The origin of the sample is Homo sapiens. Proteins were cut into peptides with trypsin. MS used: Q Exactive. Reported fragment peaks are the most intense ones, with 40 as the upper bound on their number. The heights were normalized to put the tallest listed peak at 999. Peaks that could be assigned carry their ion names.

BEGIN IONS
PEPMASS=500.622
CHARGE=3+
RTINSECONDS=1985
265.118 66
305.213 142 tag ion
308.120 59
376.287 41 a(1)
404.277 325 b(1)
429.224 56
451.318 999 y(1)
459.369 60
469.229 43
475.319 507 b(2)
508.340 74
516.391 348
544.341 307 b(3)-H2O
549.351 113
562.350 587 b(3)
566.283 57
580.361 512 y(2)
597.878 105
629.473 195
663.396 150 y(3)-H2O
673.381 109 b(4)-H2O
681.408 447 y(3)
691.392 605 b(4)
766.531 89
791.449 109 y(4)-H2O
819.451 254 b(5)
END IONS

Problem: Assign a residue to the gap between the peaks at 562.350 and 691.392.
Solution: The gap equals 129.042 and corresponds to glutamate (E), which has a residue mass of 129.043.

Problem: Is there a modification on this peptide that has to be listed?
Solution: Yes. Reportable: a TMTpro tag on the N-terminus and a TMTpro tag on K8.

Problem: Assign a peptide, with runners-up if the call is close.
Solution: [TMTpro]-VASEQTEK[TMTpro] (99%)